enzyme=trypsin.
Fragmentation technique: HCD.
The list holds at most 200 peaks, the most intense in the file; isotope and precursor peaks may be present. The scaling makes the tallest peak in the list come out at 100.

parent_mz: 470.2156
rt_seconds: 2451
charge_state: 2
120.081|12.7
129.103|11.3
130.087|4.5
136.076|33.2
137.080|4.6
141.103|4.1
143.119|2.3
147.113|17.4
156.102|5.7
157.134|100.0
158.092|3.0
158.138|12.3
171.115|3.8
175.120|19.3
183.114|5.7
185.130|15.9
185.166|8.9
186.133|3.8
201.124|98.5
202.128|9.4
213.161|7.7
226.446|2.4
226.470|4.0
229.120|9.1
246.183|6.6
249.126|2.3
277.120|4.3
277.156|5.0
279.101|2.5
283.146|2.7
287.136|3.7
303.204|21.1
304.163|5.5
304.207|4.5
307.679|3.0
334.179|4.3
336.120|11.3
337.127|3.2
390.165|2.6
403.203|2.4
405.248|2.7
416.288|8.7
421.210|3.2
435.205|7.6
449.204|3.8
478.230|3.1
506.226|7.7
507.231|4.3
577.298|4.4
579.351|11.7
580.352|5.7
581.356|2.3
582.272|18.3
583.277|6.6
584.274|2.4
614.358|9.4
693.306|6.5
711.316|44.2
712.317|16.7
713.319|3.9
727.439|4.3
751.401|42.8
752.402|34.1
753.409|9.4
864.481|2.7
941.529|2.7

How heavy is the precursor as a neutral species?
M = (m/z − 1.00728) × 2 = 938.417 Da.

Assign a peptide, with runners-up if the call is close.
DIEFMER (confidence 0.98)

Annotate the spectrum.
120.08 (Imm-F) | 158.09 (y1-NH3) | 175.12 (y1) | 201.12 (a2) | 202.13 (a2 isotope) | 229.12 (b2) | 287.14 (y2-NH3) | 304.16 (y2) | 435.21 (y3) | 582.27 (y4) | 583.28 (y4 isotope) | 693.31 (y5-H2O) | 711.32 (y5) | 712.32 (y5 isotope) | 713.32 (y5 2nd isotope)

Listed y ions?
y1, y2, y3, y4 and y5.

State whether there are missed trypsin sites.
No, none.

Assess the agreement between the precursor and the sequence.
Calculated m/z 470.2157 implies an error of -0.1 ppm.

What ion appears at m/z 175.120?
At m/z 175.120 the ion is y1, which denotes the last residue (R), charge 1+.